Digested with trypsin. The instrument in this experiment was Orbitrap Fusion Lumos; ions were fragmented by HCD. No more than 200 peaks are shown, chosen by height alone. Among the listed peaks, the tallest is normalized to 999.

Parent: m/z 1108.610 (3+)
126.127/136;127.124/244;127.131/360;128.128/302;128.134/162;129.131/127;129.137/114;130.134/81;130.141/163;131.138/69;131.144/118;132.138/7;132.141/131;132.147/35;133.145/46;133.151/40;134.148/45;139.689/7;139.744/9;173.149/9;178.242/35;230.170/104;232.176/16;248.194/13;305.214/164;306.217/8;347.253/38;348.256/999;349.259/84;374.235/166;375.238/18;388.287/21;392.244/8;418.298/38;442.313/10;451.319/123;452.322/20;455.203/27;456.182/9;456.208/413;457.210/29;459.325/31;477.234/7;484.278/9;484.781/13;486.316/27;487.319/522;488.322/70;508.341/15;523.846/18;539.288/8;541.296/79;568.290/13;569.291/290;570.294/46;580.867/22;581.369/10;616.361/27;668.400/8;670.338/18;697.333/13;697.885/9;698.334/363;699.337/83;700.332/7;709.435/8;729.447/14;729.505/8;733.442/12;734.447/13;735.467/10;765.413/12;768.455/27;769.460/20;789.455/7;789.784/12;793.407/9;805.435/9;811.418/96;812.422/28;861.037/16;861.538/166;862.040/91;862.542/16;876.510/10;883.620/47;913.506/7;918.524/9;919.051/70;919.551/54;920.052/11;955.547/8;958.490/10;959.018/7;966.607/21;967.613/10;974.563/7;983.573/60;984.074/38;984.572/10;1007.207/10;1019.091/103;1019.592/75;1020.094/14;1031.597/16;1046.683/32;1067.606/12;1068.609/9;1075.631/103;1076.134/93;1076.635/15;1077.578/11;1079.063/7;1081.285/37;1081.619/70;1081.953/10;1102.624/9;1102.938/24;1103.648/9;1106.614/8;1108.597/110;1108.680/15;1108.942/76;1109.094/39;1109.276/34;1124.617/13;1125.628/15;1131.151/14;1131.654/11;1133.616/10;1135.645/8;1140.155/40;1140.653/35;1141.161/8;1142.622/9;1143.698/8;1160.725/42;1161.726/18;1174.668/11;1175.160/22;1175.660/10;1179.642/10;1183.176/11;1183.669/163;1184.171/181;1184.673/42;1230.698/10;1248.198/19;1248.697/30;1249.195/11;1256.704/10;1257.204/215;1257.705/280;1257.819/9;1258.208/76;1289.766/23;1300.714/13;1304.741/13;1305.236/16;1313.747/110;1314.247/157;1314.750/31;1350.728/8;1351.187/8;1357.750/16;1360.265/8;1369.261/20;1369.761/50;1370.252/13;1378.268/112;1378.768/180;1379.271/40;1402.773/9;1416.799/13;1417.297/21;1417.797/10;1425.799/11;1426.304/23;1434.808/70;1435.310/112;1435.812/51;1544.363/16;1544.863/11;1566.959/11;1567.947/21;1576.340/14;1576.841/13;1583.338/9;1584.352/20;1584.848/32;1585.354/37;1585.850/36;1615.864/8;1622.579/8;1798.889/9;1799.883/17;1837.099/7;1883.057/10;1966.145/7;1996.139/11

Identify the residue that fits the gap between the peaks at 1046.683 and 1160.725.
Peak-to-peak difference 114.042; matches asparagine (N), residue mass 114.043.

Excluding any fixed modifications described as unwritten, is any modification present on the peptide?
Yes, this peptide carries a TMTpro tag on the N-terminus, trioxidation on C1, a TMTpro tag on K12, a TMTpro tag on K16 and a TMTpro tag on K17.

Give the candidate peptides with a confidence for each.
[+304.2071]-C[+47.9847]LELFSELAEDK[+304.2071]ENYK[+304.2071]K[+304.2071]
Confidence: good, 90%

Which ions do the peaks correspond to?
b1 456.21, b3 698.33, reporter ion 127.13, reporter ion 128.13, b2 569.29, y13++ isotope 1257.71, reporter ion 127.12, y13++ 1257.20, y12++ isotope 1184.17, y15++ isotope 1378.77, y6++ 861.54, intact tag 305.21, reporter ion 130.14, y12++ 1183.67, reporter ion 128.13, y14++ isotope 1314.25, reporter ion 126.13, reporter ion 132.14, reporter ion 129.13, y1 451.32, reporter ion 131.14, reporter ion 129.14, y15++ 1378.27, y16++ isotope 1435.31, y14++ 1313.75, y9++ 1019.09, y10++ 1075.63, b4 811.42, y10++ isotope 1076.13, y6++ isotope 862.04, b3 isotope 699.34, reporter ion 130.13, a2 541.30, y13++ 2nd isotope 1258.21, y9++ isotope 1019.59, y7++ 919.05, y16++ 1434.81, reporter ion 131.14, y8++ 983.57, y7++ isotope 919.55, y16++ 2nd isotope 1435.81, y15-NH3++ 1369.76, y2 883.62, reporter ion 133.15, b2 isotope 570.29, reporter ion 134.15, y12++ 2nd isotope 1184.67, y4 1160.73, reporter ion 133.15, y15++ 2nd isotope 1379.27, y11++ 1140.16, y8++ isotope 984.07, y11++ isotope 1140.65, reporter ion 132.15, y3 1046.68, y14++ 2nd isotope 1314.75, y13-H2O++ isotope 1248.70, b1 isotope 457.21, b4 isotope 812.42, precursor-NH3+++ 1102.94, y5 1289.77, y16-NH3++ 1426.30, y4++ 580.87, y12-NH3++ 1175.16, y15-H2O++ 1369.26, y1 isotope 452.32, y13-H2O++ 1248.20, y4 isotope 1161.73, a3 670.34, y3++ 523.85, y14-H2O++ isotope 1305.24, y6++ 2nd isotope 862.54, y10++ 2nd isotope 1076.64, y11-H2O++ 1131.15, y9++ 2nd isotope 1020.09, y14-H2O++ 1304.74, y15-NH3++ isotope 1370.25, y12-H2O++ 1174.67, y11-H2O++ isotope 1131.65, y13-H2O++ 2nd isotope 1249.20, y7++ 2nd isotope 920.05, y16-H2O++ 1425.80, y8++ 2nd isotope 984.57, b5 958.49, y4++ isotope 581.37, y2++ 442.31, y12-NH3++ isotope 1175.66, b4-H2O 793.41, intact tag isotope 306.22, y11++ 2nd isotope 1141.16, y4-NH3 1143.70, reporter ion 132.14, y7 1837.10, y8 1966.15, ELFS internal 477.23, y8-H2O++ 974.56

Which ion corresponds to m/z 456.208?
It is b1 at m/z 456.208: the first residue (C), charge 1+.